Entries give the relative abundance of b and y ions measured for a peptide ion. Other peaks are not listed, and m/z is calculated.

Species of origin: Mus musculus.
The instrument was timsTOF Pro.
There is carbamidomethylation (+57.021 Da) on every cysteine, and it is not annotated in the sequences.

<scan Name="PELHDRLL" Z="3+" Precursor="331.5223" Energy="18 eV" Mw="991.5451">
<moz>296.640 327.190 340.187 374.690 383.732 401.287 431.233 448.253 477.246 516.314 592.273 653.373 748.374 766.457</moz>
<abundance>24.7 63.1 24.0 38.0 44.9 35.4 36.5 100.0 33.1 68.5 24.3 46.8 12.9 3.8</abundance>
<assignment>"b5^2+" "y5^2+" "b3" "b6^2+" "y6^2+" "y3" "b7^2+" "y7^2+" "b4" "y4" "b5" "y5" "b6" "y6"</assignment>
</scan>

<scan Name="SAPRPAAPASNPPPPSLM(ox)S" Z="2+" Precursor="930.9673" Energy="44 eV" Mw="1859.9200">
<moz>412.230 550.254 580.320 647.307 651.357 744.360 748.410 841.412 906.479 955.455 1020.522</moz>
<abundance>55.0 10.0 84.0 54.0 57.0 100.0 52.0 26.0 77.0 42.0 56.0</abundance>
<assignment>"b4" "y5" "b6" "y6" "b7" "y7" "b8" "y8" "b10" "y9" "b11"</assignment>
</scan>

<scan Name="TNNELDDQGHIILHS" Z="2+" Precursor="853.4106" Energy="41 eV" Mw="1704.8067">
<moz>330.141 356.193 459.183 469.277 572.267 582.361 687.294 719.420 776.441 802.321 904.500 930.380 987.401 1019.527</moz>
<abundance>42.8 100.0 51.1 43.3 51.7 54.4 14.4 58.3 46.1 11.7 24.4 27.8 24.4 18.3</abundance>
<assignment>"b3" "y3" "b4" "y4" "b5" "y5" "b6" "y6" "y7" "b7" "y8" "b8" "b9" "y9"</assignment>
</scan>

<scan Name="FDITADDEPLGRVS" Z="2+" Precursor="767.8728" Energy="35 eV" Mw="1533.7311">
<moz>376.187 418.241 477.234 548.271 628.378 663.298 757.420 778.325 872.447 907.368 987.474 1058.511</moz>
<abundance>94.2 100.0 58.6 27.6 62.1 12.6 68.9 62.1 71.2 28.7 46.0 31.0</abundance>
<assignment>"b3" "y4" "b4" "b5" "y6" "b6" "y7" "b7" "y8" "b8" "y9" "y10"</assignment>
</scan>

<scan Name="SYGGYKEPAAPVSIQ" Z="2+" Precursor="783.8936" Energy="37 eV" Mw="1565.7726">
<moz>347.193 543.314 614.351 785.346 953.436 1024.473 1039.578</moz>
<abundance>81.7 100.0 81.7 78.3 70.0 96.7 35.0</abundance>
<assignment>"y3" "y5" "y6" "b7" "b9" "b10" "y10"</assignment>
</scan>